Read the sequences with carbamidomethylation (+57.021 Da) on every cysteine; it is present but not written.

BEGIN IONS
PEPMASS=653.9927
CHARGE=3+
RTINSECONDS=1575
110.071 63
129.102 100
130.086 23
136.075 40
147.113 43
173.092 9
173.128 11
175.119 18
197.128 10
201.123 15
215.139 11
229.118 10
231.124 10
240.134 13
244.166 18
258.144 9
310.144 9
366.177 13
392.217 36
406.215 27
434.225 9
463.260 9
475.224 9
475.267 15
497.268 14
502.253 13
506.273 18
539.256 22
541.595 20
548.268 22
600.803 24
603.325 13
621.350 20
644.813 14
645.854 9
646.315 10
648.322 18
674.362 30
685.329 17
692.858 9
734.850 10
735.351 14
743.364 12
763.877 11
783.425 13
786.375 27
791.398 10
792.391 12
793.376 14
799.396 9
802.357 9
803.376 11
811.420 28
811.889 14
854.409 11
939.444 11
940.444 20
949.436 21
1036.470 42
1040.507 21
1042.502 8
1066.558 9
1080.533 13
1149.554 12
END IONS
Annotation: y1 +K at 147.113 | y4 +ASE at 434.225 | y5 +N at 548.268 | y6 +H at 685.329 | y7 +T at 786.375 | y8 +Y at 949.436 | y8^2 at 475.224 | y9 +S at 1036.470 | y10 +L at 1149.554 | y13^2 +QAH at 743.364 | y14^2 +H at 811.889 | y14^3 at 541.595 | b4 at 475.267 | b5 +Q at 603.325 | b6 +A at 674.362 | b7 +H at 811.420 | b7^2 at 406.215 | b9^2 +LS at 506.273 | b13^2 at 763.877 | b14^2 +A at 799.396 | y1-18 at 129.102 | y1-17 at 130.086 | y2-18 at 258.144 | y3-18^2 at 173.092 | y13-17^2 at 734.850 | y14-17^2 at 803.376 | b9-18^2 at 497.268 | a2 at 197.128 | a7 at 783.425 | parent-17^3 at 648.322 | LS-28 internal at 173.128 | LS internal at 201.123 | immonium H at 110.071 | immonium Y at 136.075 | y13-17^2 iso1 at 735.351
Match: (pyro)-EIIHQAHLSYTHNASEK, probability 75%
Neutral mass: 1958.956 Da

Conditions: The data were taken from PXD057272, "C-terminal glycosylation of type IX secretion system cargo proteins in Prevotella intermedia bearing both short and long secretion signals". Species of origin: Prevotella intermedia ATCC 25611 = DSM 20706. The sample: strain: ATCC 25611; medium: brain-heart infusion and tryptic soy broth with hemin, vitamin K and cysteine; time: 24 h growth. Proteins were proteolysed with trypsin. Measurements were performed with Orbitrap Fusion Lumos as the instrument.